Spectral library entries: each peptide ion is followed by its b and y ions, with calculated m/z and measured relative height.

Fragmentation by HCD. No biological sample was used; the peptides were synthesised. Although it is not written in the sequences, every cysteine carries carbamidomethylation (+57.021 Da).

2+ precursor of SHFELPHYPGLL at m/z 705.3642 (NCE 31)
225.0982|9999 b2
399.2602|5908 y4
614.2933|3152 b5
1011.4683|2983 b8
372.1666|2820 b3
424.7061|2654 b7²⁺
501.2092|2340 b4
1185.6302|2138 y10
848.4050|1937 b7
562.3235|1816 y5
796.4352|1725 y7
245.1860|1304 y2
583.2749|1084 b10²⁺
132.1019|1082 y1
506.2378|904 b8²⁺
711.3461|765 b6
699.3824|647 y6
1038.5619|645 y9
909.5193|545 y8
661.8482|506 y11²⁺

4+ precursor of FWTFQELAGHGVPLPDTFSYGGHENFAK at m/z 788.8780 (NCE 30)
785.3521|9999 y14²⁺
334.1550|8061 b2
890.4205|6738 y16²⁺
940.4523|4582 y26³⁺
859.4057|4543 y8
1109.5011|4384 y10
1022.4690|3305 y9
1023.4935|2289 b8
906.7698|2097 y25³⁺
1569.6969|1905 y14
679.3122|1501 y12²⁺
435.2027|1435 b3
628.7884|1365 y11²⁺
555.2542|1356 y10²⁺
511.7382|1297 y9²⁺
147.1128|1263 y1
792.4039|1175 b14²⁺
802.3842|1095 y7
1256.5695|1083 y11
479.2613|1082 y4
249.1258|1000 y6³⁺
857.7469|985 y24³⁺
1036.9949|942 y19²⁺
430.2065|859 y8²⁺
1101.0242|774 y21²⁺
365.2183|525 y3
968.4654|510 y18²⁺
218.1499|494 y2
1157.5662|445 y22²⁺
1066.0178|407 b19²⁺
608.3038|380 y5
745.3628|350 y6
582.2711|319 b4
1472.6440|288 y13

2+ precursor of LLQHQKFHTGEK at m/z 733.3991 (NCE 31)
1111.5643|9999 y9
556.2858|9525 y9²⁺
434.2245|9364 y4
846.4468|6591 y7
718.3519|6215 y6
660.3464|5288 b11²⁺
333.1768|5102 y3
974.5054|5004 y8
571.2834|4680 y5
492.2929|3281 b4
147.1128|3132 y1
676.8571|2964 y11²⁺
227.1754|2690 b2
355.2340|2442 b3

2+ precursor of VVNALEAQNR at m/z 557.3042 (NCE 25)
915.4643|9999 y8
617.3002|9032 y5
730.3842|6777 y6
199.1441|5571 b2
488.2576|4118 y4
384.2242|3647 b4
313.1870|3320 b3
801.4213|3152 y7
458.2358|2231 y8²⁺
497.3082|1252 b5
417.2205|1228 y3
507.7700|797 y9²⁺
289.1619|715 y2
626.3508|556 b6
1014.5327|335 y9
365.6957|305 y6²⁺
175.1190|274 y1
697.3879|199 b7
401.2143|155 y7²⁺
825.4465|88 b8
939.4894|33 b9
309.1537|17 y5²⁺

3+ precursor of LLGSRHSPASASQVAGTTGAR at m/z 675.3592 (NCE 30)
633.3315|9999 y7
646.8389|5961 b13²⁺
562.2944|5087 y6
732.3999|4868 y8
696.3731|3127 b14²⁺
947.4905|1932 y10
539.2936|1719 b11²⁺
731.8917|1598 b15²⁺
899.4512|1578 y19²⁺
860.4584|1550 y9
582.8096|1537 b12²⁺
751.4210|1369 b7
503.7751|1240 b10²⁺
460.2591|1101 b9²⁺
1077.5800|911 b11
1164.6119|784 b12
505.2729|743 y5
1105.5596|687 y12
664.3889|600 b6
404.2252|581 y4
861.4501|556 b18²⁺
424.7405|461 b8²⁺
175.1190|435 y1
376.2141|421 b7²⁺
1018.5276|399 y11
227.1754|368 b2
303.1775|351 y3

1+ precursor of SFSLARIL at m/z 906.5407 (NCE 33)
662.3621|9999 b6
322.1397|3571 b3
775.4461|3130 b7
506.2609|1886 b5
235.1077|1819 b2
435.2238|1417 b4
401.2871|928 y3
472.3242|596 y4
585.4083|546 y5
672.4403|458 y6
245.1860|428 y2

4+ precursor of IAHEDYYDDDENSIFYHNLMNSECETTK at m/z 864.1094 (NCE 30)
729.3203|9999 b6
968.3989|7558 y8
887.3822|7060 y14²⁺
987.4402|5385 y16²⁺
854.3560|5136 y7
1044.4617|4890 y17²⁺
732.3163|4738 y12²⁺
638.2814|2834 y5
1099.4395|2663 y9
322.1874|2420 b3
892.3835|2412 b7
1326.5664|2289 y11
1007.4105|2208 b8
147.1128|1922 y1
478.2508|1904 y4
451.2299|1863 b4
767.3240|1787 y6
566.2569|1608 b5
619.2358|1527 b10²⁺
248.1605|1402 y2

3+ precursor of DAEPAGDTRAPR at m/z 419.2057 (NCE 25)
470.7516|9999 y9²⁺
535.2729|1704 y10²⁺
187.0713|1560 b2
300.6824|1326 y5²⁺
422.2252|832 y8²⁺
316.1139|431 b3
386.7067|391 y7²⁺
570.7914|60 y11²⁺
600.3576|59 y5
358.1959|50 y6²⁺
343.2088|35 y3
175.1190|31 y1
272.1717|25 y2
772.4060|9 y7
413.1667|8 b4

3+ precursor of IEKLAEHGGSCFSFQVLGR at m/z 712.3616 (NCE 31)
946.9754|9999 y17²⁺
882.9279|7153 y16²⁺
806.4519|6391 y7
826.3859|6259 y15²⁺
1011.4967|5659 y18²⁺
726.3461|5185 y13²⁺
243.1339|4477 b2
175.1190|4443 y1
444.2929|4321 y4
719.4199|4265 y6
1314.6260|3757 y12
572.3515|3657 y5
953.5203|3635 y8
345.2245|3457 y3
232.1404|2168 y2
1257.6045|2010 y11
1113.5510|1761 y9
895.9302|1753 b16²⁺
846.3959|1622 b15²⁺
708.8325|1319 b13²⁺
790.8674|1194 y14²⁺
484.3130|1170 b4
952.4722|1141 b17²⁺
821.4516|1116 b7
1451.6848|950 y13
629.3058|946 y11²⁺
557.2791|816 y9²⁺
665.3165|809 b12²⁺
591.7822|750 b11²⁺

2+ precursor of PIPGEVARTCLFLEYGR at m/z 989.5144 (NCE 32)
884.4460|9999 y15²⁺
395.2037|7167 y3
175.1190|6088 y1
1158.5612|4101 y9
742.8876|3503 y12²⁺
211.1441|3452 b2
1583.8251|3430 b14
524.2463|1820 y4
784.3988|1423 y6
940.9880|1310 y16²⁺
232.1404|1304 y2
1057.5135|1150 y8
1803.9098|1097 b16
637.3304|1047 y5
897.4828|915 y7
1454.7825|863 b13

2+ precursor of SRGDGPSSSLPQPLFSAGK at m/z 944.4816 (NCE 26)
719.4086|9999 y7
1169.5546|9472 b12
416.1832|5571 b9²⁺
416.1888|5571 b4
362.2034|4206 y4
509.2718|3735 y5
1472.7744|3398 y15
1379.6914|2890 b14
1526.7598|2851 b15
204.1343|2344 y2
275.1714|2021 y3
690.3493|1503 b14²⁺
831.3591|1247 b9
1684.8290|1020 b17
633.8073|1001 b13²⁺
1613.7919|937 b16
763.8835|793 b15²⁺
871.4288|731 b18²⁺
842.9181|711 b17²⁺
807.3995|660 b16²⁺
1057.6040|651 y10
585.2809|640 b12²⁺
244.1404|529 b2
147.1128|527 y1
1741.8503|504 b18
1644.8228|460 y17
744.3271|434 b8
1144.6361|424 y11
570.2631|355 b6
657.2951|348 b7

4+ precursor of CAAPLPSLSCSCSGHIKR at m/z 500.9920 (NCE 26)
596.2715|9999 y10²⁺
496.9064|7084 y13³⁺
513.2490|5454 b5
696.3295|5395 y12²⁺
552.7555|3884 y9²⁺
652.8135|3327 y11²⁺
303.1122|2888 b3
744.8560|2868 y13²⁺
400.1649|2311 b4
472.7402|2229 y8²⁺
697.3338|2185 b7
232.0750|936 b2
397.8501|892 y10³⁺
175.1190|818 y1
944.4731|735 y8
303.2139|316 y2
429.2242|306 y7²⁺
435.5448|304 y11³⁺
857.4410|239 y7
416.2980|177 y3